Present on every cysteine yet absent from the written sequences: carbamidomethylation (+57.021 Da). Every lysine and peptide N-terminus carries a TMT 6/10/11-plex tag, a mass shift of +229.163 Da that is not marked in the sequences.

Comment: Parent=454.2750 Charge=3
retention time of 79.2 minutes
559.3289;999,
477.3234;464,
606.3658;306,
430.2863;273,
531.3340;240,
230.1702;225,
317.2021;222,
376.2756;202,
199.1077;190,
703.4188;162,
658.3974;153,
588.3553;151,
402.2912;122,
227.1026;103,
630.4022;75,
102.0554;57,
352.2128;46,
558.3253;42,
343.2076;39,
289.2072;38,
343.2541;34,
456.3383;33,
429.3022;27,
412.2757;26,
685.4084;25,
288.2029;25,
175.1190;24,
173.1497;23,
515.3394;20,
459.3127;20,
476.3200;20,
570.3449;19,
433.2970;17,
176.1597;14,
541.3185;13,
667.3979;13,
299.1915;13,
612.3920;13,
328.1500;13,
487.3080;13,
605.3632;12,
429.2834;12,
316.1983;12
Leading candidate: SIEVPETK
Confidence in the match: 99%
Mods: only the fixed ones
Formula: C55[13C]8H107N11[15N]2O19
Theoretical neutral mass: 1359.8015 Da
Precursor mass error: +1.2 ppm
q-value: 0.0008
Protein match: Titin (Ttn, A2ASS6)
Protein positions: 2896-2903
Protein's organism: Mus musculus
Measured neutral mass: 1359.803 Da
What each peak is:
559.3289;999 b3+,
477.3234;464 y2+,
606.3658;306 y3+,
430.2863;273 b2+,
531.3340;240 a3+,
230.1702;225 whole tag,
317.2021;222 b1+,
376.2756;202 y1+,
199.1077;190 int(PE-CO),
703.4188;162 y4+,
658.3974;153 b4+,
588.3553;151 y3-H2O+,
402.2912;122 a2+,
227.1026;103 int(PE),
630.4022;75 a4+,
102.0554;57 imm(E),
352.2128;46 y4++,
558.3253;42 n/a,
343.2076;39 y4-H2O++,
289.2072;38 a1+,
343.2541;34 n/a,
456.3383;33 n/a,
429.3022;27 n/a,
412.2757;26 b2-H2O+,
685.4084;25 y4-H2O+,
288.2029;25 n/a,
175.1190;24 n/a,
173.1497;23 n/a,
515.3394;20 n/a,
459.3127;20 y2-H2O+,
476.3200;20 n/a,
570.3449;19 n/a,
433.2970;17 n/a,
176.1597;14 n/a,
541.3185;13 b3-H2O+,
667.3979;13 n/a,
299.1915;13 n/a,
612.3920;13 n/a,
328.1500;13 int(PET),
487.3080;13 n/a,
605.3632;12 n/a,
429.2834;12 n/a,
316.1983;12 n/a

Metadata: The sample was taken from Mus musculus. Recorded for this sample: material: heart; mixed conditions: sexes and strains or genotypes in one TMT set; fraction: 3. Digestion of the proteins employed trypsin. Fragmentation: HCD; instrument: Q Exactive HF.